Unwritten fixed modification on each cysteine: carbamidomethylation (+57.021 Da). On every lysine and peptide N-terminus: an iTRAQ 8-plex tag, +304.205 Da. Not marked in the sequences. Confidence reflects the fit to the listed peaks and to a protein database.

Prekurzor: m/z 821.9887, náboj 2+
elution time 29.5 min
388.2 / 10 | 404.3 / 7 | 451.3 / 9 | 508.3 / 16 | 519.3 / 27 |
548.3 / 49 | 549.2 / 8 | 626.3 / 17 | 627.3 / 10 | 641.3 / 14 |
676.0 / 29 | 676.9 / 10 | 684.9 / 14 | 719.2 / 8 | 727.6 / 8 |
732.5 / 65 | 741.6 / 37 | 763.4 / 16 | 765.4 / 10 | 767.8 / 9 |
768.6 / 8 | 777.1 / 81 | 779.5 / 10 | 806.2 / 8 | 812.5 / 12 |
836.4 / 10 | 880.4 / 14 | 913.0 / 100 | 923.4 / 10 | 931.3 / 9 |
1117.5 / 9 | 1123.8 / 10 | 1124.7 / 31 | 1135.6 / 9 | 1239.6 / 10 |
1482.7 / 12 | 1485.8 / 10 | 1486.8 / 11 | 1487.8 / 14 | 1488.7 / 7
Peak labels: 451.3 y1; 508.3 y2; 779.5 y5; 880.4 y6; 1124.7 y8; 1239.6 y9; 404.3 b1; 519.3 b2; 763.4 b4; 1135.6 b8; 1117.5 b8-H2O; 836.4 a5
Candidates, best first:
1) VDMITGTLGK, confident
Modified residues: only the fixed ones
Elemental formula: C58[13C]14H127N17[15N]2O21S
Calculated monoisotopic mass: 1641.9585 Da
Intensity explained: 22%
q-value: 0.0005
Protein: 5-aminolevulinate synthase, mitochondrial (HEM1, P09950)
Position in protein: 328-337
Organism: Saccharomyces cerevisiae
Observed mass: 1641.963 Da
Stretches of unproven order: M3-I4, G6-L8

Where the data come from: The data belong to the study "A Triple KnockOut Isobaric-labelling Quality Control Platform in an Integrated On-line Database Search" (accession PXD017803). Source species: Saccharomyces cerevisiae. For digestion, trypsin was used. How were the ions fragmented? By CID. Fragment tolerance: 0.5 m/z.